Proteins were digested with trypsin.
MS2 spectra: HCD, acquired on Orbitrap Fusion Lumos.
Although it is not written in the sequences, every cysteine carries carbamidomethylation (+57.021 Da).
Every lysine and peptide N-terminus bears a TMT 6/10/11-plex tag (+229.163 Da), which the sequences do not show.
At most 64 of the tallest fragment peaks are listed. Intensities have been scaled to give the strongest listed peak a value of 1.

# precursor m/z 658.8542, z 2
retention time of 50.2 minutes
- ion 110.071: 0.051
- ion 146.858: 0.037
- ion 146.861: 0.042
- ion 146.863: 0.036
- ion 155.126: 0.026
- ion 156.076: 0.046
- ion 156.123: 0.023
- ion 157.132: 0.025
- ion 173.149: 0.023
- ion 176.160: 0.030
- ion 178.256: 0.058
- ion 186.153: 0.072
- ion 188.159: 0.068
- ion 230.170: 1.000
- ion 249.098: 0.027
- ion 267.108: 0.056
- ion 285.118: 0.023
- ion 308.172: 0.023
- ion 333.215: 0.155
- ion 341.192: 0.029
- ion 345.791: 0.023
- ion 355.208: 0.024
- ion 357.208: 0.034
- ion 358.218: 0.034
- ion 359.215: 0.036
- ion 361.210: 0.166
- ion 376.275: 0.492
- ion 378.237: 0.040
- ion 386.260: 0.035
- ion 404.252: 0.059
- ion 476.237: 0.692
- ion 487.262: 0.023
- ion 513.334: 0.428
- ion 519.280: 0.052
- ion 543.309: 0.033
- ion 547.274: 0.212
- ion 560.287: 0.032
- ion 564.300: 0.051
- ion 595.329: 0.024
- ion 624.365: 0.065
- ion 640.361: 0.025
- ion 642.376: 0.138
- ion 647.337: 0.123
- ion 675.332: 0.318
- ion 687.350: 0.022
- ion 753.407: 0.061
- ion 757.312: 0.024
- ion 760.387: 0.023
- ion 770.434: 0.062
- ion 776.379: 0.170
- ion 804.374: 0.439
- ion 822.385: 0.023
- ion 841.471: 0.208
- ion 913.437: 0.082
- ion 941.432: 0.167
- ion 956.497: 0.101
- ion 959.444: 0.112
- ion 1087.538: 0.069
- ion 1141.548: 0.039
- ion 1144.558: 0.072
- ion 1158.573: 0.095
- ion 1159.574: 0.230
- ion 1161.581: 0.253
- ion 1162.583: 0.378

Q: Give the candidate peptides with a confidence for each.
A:
1) MDAQEHK (99%)

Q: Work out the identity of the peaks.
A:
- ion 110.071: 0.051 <imm(H)>
- ion 146.858: 0.037 <n/a>
- ion 146.861: 0.042 <n/a>
- ion 146.863: 0.036 <n/a>
- ion 155.126: 0.026 <n/a>
- ion 156.076: 0.046 <n/a>
- ion 156.123: 0.023 <n/a>
- ion 157.132: 0.025 <n/a>
- ion 173.149: 0.023 <n/a>
- ion 176.160: 0.030 <n/a>
- ion 178.256: 0.058 <n/a>
- ion 186.153: 0.072 <n/a>
- ion 188.159: 0.068 <n/a>
- ion 230.170: 1.000 <cleaved tag>
- ion 249.098: 0.027 <int EH-H2O>
- ion 267.108: 0.056 <int EH>
- ion 285.118: 0.023 <n/a>
- ion 308.172: 0.023 <n/a>
- ion 333.215: 0.155 <a(1)>
- ion 341.192: 0.029 <n/a>
- ion 345.791: 0.023 <n/a>
- ion 355.208: 0.024 <n/a>
- ion 357.208: 0.034 <n/a>
- ion 358.218: 0.034 <n/a>
- ion 359.215: 0.036 <n/a>
- ion 361.210: 0.166 <b(1)>
- ion 376.275: 0.492 <y(1)>
- ion 378.237: 0.040 <n/a>
- ion 386.260: 0.035 <n/a>
- ion 404.252: 0.059 <n/a>
- ion 476.237: 0.692 <b(2)>
- ion 487.262: 0.023 <n/a>
- ion 513.334: 0.428 <y(2)>
- ion 519.280: 0.052 <a(3)>
- ion 543.309: 0.033 <n/a>
- ion 547.274: 0.212 <b(3)>
- ion 560.287: 0.032 <n/a>
- ion 564.300: 0.051 <n/a>
- ion 595.329: 0.024 <n/a>
- ion 624.365: 0.065 <y(3)-H2O>
- ion 640.361: 0.025 <n/a>
- ion 642.376: 0.138 <y(3)>
- ion 647.337: 0.123 <a(4)>
- ion 675.332: 0.318 <b(4)>
- ion 687.350: 0.022 <n/a>
- ion 753.407: 0.061 <y(4)-NH3>
- ion 757.312: 0.024 <n/a>
- ion 760.387: 0.023 <n/a>
- ion 770.434: 0.062 <y(4)>
- ion 776.379: 0.170 <a(5)>
- ion 804.374: 0.439 <b(5)>
- ion 822.385: 0.023 <n/a>
- ion 841.471: 0.208 <y(5)>
- ion 913.437: 0.082 <a(6)>
- ion 941.432: 0.167 <b(6)>
- ion 956.497: 0.101 <y(6)>
- ion 959.444: 0.112 <n/a>
- ion 1087.538: 0.069 <n/a>
- ion 1141.548: 0.039 <n/a>
- ion 1144.558: 0.072 <n/a>
- ion 1158.573: 0.095 <n/a>
- ion 1159.574: 0.230 <n/a>
- ion 1161.581: 0.253 <n/a>
- ion 1162.583: 0.378 <n/a>

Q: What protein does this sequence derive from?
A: Beta-crystallin B1 (CRYBB1, P53674, Homo sapiens), residues 144 to 150; it is shared, with other genes numbering 1.

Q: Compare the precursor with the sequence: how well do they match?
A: The theoretical value, m/z 658.8553, yields a relative error of -1.6 ppm.